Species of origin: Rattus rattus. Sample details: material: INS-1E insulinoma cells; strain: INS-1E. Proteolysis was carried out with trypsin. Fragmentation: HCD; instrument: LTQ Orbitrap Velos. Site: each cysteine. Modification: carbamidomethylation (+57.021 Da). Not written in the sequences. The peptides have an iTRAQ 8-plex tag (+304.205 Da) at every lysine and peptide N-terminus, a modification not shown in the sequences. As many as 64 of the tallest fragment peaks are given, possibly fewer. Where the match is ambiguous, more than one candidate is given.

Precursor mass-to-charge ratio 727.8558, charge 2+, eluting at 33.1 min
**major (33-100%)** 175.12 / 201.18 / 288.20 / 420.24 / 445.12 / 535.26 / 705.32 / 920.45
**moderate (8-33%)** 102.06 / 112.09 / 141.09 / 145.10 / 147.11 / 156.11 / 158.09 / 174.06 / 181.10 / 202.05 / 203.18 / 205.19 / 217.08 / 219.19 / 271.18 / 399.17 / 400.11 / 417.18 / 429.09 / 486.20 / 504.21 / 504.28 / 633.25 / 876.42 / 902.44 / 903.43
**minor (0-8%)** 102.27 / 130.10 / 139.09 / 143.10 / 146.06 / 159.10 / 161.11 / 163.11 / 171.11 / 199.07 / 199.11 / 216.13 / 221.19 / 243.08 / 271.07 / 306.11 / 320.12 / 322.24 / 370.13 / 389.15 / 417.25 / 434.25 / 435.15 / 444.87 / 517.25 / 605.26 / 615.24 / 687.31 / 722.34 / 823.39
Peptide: DDPTW[Dioxidation]SELR [probable, 90%]
Modified residues: dioxidation on W5
Elemental formula: C55[13C]7H95N16[15N]O23
Precursor mass error: -1.5 ppm
Matched intensity: 65%
Neutral mass: 1453.697 Da
Order not fixed by the main ion series: none
Peak assignments: 102.06 = imm. E, 112.09 = imm. R-NH3, 158.09 = y1-NH3+, 171.11 = internal PT-CO, 175.12 = y1+, 181.10 = internal PT-H2O, 199.07 = internal SE-H2O, 199.11 = internal PT, 217.08 = internal SE, 271.18 = y2-NH3+, 288.20 = y2+, 306.11 = internal W[Dioxidation]S, 320.12 = internal TW[Dioxidation], 399.17 = internal PTW[Dioxidation]-H2O, 417.18 = internal PTW[Dioxidation], 417.25 = y3+, 420.24 = b1+, 435.15 = internal W[Dioxidation]SE, 504.21 = internal PTW[Dioxidation]S, 504.28 = y4+, 517.25 = b2-H2O+, 535.26 = b2+, 633.25 = internal PTW[Dioxidation]SE, 705.32 = y5-NH3+, 722.34 = y5+, 823.39 = y6+, 902.44 = y7-H2O+, 903.43 = y7-NH3+, 920.45 = y7+